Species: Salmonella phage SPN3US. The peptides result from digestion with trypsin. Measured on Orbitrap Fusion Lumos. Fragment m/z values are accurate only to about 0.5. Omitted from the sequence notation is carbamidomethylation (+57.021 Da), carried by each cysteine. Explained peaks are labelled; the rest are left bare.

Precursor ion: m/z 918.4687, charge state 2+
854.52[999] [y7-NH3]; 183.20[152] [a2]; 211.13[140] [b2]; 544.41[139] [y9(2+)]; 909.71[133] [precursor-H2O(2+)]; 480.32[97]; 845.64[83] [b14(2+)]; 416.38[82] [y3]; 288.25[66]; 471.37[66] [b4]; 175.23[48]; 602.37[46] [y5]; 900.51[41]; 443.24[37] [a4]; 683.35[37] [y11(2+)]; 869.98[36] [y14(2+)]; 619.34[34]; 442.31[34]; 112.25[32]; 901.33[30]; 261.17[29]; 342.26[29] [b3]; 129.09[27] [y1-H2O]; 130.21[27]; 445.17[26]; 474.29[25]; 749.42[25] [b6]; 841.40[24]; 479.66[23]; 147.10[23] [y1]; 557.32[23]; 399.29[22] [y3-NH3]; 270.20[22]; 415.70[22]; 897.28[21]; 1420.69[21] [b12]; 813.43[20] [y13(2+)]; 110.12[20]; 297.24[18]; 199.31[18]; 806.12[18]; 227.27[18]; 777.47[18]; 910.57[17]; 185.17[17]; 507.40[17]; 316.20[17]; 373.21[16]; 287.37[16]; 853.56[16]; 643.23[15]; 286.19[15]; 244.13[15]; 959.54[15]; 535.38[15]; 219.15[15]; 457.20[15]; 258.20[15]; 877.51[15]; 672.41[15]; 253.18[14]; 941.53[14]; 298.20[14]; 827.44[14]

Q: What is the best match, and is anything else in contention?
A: [+26.0157]-ALMEYDESLRGELRK
Probability: 85%

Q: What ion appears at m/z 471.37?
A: m/z 471.37, ion b4, the first 4 residues (ALME), charge 1+.